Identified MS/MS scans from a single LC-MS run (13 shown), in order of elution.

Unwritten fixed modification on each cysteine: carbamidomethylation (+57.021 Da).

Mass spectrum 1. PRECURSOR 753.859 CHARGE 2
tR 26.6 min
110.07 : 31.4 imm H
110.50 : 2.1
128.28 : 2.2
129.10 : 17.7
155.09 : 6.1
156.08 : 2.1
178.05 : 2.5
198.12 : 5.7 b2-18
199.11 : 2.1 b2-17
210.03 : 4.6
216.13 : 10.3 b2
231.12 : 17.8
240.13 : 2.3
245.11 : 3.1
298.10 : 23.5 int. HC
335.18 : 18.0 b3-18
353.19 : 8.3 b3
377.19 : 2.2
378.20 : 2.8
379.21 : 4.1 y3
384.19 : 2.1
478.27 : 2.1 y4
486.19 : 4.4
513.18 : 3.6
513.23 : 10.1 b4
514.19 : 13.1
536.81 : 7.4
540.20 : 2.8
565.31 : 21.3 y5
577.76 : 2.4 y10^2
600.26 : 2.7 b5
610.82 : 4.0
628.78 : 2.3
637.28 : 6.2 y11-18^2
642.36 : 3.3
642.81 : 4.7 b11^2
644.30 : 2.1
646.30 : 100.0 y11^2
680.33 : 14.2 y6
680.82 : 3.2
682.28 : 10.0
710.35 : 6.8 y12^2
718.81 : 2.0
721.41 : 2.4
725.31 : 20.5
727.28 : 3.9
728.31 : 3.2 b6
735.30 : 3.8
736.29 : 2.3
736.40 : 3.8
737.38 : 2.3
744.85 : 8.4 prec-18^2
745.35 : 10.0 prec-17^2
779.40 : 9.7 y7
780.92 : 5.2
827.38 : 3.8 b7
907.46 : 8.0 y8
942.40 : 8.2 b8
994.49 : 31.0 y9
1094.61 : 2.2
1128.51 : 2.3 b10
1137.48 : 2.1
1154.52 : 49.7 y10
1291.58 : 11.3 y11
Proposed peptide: SKHCSQVDSVRGF, 99%
Order not shown by the fragments: G12-F13

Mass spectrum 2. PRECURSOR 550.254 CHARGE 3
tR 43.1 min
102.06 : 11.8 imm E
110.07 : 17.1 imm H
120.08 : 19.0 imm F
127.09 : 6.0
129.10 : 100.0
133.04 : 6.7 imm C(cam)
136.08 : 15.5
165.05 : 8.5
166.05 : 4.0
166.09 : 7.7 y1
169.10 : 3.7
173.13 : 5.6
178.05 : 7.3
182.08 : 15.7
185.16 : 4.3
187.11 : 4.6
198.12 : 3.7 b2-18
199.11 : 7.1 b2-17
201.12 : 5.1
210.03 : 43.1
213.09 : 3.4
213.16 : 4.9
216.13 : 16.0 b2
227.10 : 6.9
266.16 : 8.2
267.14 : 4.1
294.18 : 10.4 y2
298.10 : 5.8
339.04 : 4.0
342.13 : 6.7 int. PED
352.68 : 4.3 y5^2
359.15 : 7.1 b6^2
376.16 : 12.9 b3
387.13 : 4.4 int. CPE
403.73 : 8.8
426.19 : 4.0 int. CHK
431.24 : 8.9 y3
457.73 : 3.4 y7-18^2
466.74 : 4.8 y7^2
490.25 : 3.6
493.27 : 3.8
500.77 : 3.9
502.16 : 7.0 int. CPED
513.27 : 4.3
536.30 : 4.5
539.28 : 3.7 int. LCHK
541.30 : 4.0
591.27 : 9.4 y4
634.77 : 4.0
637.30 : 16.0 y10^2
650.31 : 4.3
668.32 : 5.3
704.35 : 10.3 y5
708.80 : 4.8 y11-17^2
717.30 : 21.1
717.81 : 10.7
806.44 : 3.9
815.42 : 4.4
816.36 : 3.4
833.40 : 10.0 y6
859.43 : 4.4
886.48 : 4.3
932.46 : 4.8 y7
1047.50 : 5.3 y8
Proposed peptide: SKCPEDVELCHKF, 99%
Order not shown by the fragments: S1-K2, P4-E5

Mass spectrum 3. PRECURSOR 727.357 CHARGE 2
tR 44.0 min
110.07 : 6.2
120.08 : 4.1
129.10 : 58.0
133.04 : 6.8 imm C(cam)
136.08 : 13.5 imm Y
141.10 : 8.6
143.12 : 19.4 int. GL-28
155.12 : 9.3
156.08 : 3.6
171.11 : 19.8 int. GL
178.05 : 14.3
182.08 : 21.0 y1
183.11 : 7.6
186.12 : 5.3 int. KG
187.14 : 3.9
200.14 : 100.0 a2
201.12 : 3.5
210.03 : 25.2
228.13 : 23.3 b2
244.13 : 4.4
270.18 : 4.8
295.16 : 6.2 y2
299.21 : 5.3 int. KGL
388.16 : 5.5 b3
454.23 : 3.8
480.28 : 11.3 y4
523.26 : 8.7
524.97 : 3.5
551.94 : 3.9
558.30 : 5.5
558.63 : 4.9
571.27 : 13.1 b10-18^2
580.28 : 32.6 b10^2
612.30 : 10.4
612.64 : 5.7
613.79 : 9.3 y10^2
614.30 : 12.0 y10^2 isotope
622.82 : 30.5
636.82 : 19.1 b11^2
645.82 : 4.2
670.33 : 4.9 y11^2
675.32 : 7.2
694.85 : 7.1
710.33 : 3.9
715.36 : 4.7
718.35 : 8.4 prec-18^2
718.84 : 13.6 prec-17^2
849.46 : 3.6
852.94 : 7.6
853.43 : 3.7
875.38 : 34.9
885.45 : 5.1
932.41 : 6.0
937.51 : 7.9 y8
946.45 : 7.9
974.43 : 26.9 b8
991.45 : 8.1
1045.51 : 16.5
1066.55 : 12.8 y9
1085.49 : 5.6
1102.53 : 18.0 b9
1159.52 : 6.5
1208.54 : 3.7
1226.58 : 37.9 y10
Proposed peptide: NICESRDVKGLY, 99%
Order not shown by the fragments: S5-V8

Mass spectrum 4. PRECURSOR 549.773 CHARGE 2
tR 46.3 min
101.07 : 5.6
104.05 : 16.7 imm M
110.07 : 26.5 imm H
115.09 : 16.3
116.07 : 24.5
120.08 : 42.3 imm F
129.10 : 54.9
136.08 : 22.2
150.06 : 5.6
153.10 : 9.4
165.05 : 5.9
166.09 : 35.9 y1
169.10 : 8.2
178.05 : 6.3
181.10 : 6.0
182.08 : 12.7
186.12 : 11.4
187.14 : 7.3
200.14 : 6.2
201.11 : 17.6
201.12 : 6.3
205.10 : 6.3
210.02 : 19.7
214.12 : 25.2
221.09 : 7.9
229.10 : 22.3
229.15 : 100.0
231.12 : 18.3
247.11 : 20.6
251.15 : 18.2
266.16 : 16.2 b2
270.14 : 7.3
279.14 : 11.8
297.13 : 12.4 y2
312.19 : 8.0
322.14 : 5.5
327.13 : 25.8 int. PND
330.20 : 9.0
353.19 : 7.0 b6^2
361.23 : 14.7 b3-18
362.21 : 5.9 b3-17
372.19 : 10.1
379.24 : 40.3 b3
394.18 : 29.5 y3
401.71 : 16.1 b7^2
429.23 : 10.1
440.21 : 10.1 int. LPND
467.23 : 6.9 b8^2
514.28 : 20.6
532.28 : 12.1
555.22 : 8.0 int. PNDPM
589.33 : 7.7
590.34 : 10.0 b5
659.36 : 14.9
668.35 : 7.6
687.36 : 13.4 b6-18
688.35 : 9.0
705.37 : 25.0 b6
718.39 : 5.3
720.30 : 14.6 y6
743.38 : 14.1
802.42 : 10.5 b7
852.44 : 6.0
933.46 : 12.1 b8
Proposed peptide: KHLPNDPMF, 99%
Order not shown by the fragments: K1-H2, P4-N5

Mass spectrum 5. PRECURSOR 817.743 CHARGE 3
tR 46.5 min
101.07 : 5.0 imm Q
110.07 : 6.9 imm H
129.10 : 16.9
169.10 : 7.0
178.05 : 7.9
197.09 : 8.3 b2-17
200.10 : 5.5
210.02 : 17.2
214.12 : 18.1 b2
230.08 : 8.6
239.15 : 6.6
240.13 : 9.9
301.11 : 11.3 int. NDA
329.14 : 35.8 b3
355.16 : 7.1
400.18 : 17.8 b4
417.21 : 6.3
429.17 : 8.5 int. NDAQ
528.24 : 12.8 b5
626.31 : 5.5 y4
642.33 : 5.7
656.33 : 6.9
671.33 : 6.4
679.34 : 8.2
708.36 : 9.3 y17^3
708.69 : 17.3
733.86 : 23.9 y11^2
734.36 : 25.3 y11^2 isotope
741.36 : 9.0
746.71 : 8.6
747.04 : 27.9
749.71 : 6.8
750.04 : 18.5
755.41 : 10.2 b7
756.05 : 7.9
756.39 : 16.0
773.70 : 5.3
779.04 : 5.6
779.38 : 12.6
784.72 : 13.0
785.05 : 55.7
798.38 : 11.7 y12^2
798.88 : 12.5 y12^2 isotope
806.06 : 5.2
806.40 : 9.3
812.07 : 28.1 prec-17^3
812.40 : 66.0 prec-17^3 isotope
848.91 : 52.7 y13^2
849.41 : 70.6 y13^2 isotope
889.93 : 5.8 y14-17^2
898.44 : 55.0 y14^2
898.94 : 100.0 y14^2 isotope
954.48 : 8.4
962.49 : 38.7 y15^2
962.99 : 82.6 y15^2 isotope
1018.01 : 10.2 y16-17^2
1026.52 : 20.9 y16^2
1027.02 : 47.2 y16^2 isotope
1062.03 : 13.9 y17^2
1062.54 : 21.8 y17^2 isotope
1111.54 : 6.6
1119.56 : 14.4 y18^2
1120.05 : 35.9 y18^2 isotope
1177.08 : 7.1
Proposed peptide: VNDAQKVTEGQQERLERQHW, 90%
Order not shown by the fragments: V1-N2, G10-E16, R17-W20

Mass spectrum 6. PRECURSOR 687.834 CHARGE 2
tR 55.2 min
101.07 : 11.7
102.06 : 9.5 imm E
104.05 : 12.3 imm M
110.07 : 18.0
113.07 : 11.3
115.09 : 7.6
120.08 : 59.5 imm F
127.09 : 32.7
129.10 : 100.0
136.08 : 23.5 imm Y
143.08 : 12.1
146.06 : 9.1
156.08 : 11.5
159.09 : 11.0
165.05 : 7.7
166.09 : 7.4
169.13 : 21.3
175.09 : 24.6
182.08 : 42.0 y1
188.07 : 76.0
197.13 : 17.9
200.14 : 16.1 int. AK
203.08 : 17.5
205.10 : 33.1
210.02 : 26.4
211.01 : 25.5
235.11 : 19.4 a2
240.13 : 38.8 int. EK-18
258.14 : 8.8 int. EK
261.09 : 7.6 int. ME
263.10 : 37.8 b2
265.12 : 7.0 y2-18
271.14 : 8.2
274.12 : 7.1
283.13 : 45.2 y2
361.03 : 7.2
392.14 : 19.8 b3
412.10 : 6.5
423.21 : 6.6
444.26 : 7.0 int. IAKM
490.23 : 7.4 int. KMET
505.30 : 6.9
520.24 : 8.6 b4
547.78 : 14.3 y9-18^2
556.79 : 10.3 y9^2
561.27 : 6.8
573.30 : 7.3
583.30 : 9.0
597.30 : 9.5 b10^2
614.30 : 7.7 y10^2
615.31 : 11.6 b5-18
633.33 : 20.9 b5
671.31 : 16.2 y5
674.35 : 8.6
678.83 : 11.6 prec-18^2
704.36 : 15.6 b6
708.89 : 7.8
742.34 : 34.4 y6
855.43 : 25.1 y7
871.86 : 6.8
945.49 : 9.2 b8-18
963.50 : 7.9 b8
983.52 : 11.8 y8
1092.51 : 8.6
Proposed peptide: FDEKIAKMETY, 99%
Order not shown by the fragments: K7-M8

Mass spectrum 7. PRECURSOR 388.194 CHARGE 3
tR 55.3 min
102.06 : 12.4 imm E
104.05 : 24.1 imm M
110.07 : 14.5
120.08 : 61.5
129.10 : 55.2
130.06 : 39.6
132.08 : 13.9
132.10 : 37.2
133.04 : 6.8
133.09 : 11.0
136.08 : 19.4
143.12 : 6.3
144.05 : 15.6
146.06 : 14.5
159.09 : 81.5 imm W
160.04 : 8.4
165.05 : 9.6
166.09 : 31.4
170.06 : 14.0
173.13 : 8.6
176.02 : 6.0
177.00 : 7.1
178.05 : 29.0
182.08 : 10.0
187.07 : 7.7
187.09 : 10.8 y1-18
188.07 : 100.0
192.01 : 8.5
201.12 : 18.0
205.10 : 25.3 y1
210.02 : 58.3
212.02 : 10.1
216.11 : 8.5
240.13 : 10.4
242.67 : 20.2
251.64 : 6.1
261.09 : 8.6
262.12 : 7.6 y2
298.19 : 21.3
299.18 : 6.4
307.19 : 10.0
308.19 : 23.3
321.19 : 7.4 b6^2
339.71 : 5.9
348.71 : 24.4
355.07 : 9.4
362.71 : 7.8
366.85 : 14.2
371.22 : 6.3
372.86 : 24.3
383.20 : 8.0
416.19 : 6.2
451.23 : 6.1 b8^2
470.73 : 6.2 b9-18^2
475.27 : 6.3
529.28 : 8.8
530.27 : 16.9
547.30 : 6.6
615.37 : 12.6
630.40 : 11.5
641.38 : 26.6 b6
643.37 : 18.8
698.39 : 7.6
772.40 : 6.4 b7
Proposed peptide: GKRGLEMEGW, 90%
Order not shown by the fragments: G1-E6

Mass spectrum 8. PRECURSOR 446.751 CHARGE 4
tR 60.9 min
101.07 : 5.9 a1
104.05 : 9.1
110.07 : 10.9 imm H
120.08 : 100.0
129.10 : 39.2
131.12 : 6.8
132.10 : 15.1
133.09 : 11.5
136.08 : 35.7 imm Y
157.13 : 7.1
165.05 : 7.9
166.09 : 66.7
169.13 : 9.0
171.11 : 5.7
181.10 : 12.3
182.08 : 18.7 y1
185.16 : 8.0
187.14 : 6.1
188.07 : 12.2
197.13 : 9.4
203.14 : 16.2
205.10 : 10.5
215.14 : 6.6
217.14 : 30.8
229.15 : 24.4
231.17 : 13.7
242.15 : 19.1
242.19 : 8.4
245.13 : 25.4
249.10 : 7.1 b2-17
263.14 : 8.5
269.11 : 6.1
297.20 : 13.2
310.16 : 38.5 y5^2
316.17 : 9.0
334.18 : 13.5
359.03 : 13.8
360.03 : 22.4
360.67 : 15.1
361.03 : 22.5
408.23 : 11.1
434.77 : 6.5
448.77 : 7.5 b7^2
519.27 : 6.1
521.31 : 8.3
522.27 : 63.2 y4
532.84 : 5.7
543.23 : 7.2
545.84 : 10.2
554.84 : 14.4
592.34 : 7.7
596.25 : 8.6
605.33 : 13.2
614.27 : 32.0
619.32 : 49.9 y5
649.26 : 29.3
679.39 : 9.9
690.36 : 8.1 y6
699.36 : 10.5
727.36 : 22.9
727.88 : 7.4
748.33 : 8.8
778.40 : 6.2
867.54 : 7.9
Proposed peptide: QHIKIIYPTAPPRSY, 90%
Order not shown by the fragments: Q1-Y7, P8-T9, P12-S14

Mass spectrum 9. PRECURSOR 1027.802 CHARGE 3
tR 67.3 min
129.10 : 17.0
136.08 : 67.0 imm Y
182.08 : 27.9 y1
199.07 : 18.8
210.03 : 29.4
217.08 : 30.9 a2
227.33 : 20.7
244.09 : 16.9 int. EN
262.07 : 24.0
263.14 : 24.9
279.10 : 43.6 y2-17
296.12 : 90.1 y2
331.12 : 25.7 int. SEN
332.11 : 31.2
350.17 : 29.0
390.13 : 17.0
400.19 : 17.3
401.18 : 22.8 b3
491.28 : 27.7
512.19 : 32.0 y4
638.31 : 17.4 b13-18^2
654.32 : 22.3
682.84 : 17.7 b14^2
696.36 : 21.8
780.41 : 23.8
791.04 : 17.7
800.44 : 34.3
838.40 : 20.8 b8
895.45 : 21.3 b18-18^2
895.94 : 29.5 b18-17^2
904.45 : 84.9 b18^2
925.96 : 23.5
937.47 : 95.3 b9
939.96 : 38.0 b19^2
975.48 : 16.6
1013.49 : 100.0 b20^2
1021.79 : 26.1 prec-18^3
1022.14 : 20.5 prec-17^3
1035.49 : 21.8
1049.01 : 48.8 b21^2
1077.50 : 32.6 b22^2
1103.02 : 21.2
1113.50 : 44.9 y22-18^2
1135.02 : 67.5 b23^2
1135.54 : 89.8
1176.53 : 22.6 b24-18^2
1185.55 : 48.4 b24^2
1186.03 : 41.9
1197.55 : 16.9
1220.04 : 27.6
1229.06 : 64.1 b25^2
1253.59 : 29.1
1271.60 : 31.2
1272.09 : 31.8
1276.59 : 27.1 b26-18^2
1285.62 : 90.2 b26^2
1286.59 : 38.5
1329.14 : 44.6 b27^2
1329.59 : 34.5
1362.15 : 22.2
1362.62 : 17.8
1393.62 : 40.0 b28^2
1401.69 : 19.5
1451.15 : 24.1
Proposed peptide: EDRPPGSVVPTSAAEASRAM[Oxidation]AGDTSLSENY, 99%
Order not shown by the fragments: E1-R3, P4-V8, P10-A14, E15-R18

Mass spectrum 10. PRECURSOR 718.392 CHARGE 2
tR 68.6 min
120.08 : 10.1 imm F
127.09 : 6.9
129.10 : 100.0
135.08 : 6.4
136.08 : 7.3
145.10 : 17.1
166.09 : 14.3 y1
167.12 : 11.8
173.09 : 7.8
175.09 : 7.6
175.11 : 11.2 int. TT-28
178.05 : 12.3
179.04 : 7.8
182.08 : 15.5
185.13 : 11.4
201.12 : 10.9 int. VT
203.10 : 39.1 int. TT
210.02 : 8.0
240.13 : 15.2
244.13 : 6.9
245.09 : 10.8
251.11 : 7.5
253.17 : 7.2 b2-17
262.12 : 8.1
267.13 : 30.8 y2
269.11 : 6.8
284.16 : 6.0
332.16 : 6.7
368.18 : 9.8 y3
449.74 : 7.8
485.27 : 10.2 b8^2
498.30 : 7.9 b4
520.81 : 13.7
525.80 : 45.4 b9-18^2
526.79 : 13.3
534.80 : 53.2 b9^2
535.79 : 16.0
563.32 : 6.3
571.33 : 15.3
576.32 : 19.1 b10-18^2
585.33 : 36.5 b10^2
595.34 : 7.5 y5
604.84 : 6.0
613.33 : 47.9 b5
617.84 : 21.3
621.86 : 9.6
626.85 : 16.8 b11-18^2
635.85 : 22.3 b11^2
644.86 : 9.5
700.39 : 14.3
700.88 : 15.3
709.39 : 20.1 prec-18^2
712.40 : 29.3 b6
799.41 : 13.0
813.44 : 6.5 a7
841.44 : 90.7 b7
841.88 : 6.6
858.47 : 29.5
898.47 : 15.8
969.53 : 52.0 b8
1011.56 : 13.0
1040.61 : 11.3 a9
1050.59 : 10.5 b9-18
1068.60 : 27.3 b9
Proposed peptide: IREVDVEKVTTF, 99%
Order not shown by the fragments: I1-V4

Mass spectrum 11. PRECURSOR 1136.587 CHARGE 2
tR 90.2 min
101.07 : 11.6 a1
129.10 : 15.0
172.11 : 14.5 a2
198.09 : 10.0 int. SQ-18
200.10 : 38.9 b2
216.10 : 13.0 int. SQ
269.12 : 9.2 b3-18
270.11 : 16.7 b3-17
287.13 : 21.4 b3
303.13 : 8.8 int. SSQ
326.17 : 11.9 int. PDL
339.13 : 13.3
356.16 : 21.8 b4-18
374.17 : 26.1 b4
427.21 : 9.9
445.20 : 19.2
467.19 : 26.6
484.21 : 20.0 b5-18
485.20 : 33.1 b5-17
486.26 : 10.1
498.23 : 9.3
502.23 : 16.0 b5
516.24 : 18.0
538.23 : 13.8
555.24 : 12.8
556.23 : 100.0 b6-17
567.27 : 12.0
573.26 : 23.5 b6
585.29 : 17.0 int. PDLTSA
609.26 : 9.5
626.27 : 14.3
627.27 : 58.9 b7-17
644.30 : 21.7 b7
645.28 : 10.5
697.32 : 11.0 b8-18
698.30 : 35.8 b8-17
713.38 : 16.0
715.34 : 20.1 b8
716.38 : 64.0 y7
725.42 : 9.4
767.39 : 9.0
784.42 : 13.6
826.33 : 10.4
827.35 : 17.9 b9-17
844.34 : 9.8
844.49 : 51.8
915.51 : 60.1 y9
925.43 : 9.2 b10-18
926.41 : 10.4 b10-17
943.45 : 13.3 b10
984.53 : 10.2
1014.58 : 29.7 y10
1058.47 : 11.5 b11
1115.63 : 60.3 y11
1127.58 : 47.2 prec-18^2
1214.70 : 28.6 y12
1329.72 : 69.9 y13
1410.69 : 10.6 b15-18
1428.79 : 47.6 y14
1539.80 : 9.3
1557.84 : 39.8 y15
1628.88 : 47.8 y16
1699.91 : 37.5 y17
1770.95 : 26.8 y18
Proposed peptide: QASSQAAAEVDVTVAKPDLTSAL, 99%
Order not shown by the fragments: Q1-A2, A15-K16, P17-L23

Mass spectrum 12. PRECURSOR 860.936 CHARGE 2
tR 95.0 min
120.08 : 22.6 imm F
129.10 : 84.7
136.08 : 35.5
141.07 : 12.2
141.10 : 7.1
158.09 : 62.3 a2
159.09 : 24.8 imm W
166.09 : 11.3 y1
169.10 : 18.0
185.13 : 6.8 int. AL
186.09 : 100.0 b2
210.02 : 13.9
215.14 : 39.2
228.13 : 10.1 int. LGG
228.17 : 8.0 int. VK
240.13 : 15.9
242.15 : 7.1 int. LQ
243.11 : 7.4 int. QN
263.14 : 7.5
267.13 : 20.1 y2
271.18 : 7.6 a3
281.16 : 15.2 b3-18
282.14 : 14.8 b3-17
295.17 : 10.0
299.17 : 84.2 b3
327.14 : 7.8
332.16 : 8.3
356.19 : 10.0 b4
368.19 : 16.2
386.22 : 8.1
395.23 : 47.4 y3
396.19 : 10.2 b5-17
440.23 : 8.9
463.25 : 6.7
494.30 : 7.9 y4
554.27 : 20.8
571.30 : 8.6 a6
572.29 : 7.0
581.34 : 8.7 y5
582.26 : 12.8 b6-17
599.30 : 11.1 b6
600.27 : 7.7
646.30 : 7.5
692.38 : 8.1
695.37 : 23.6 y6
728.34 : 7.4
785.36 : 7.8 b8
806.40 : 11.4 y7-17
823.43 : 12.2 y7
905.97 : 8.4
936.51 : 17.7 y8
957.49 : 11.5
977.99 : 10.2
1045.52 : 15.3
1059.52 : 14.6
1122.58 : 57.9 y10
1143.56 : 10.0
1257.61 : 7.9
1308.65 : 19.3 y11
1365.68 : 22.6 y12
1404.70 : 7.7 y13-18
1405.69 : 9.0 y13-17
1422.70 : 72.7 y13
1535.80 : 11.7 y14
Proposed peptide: NALGGWGELQNSVKTF, 99%
Order not shown by the fragments: N1-A2, G7-E8

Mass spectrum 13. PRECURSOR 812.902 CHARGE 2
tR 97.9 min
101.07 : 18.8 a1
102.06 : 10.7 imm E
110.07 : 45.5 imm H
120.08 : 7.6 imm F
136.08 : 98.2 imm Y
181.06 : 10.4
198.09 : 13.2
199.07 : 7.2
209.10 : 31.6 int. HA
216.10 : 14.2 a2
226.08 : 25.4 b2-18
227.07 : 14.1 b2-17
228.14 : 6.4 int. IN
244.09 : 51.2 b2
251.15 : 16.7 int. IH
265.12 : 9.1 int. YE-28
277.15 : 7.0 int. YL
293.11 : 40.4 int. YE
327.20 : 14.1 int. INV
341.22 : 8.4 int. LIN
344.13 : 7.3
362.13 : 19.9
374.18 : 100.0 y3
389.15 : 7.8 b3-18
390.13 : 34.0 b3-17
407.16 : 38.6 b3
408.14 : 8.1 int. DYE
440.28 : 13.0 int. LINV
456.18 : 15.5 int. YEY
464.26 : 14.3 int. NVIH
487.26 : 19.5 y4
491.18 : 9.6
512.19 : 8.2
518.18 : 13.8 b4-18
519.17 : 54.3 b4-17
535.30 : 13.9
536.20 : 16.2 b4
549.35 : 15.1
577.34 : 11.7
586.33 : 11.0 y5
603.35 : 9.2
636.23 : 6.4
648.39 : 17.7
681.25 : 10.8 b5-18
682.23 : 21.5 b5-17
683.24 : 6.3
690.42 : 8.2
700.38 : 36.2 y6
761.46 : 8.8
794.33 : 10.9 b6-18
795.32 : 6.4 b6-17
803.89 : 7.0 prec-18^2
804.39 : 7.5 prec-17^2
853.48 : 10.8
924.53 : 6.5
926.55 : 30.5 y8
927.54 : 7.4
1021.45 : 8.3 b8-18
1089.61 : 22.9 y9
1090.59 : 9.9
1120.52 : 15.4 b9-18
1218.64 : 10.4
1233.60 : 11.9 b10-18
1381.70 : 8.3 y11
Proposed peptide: QDYEYLINVIHAF, 99%
Order not shown by the fragments: Q1-D2, H11-F13

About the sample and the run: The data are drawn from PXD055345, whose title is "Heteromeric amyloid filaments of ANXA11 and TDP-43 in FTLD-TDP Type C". The sample comes from Homo sapiens. The sample: material: prefrontal cortex, sarkosyl-insoluble filament extract; clinical group: FTLD-TDP type C; extract: sarkosyl-insoluble, chymotrypsin digest; fraction: 2. Digestion was done with chymotrypsin. MS2 spectra: HCD, acquired on Q Exactive Plus.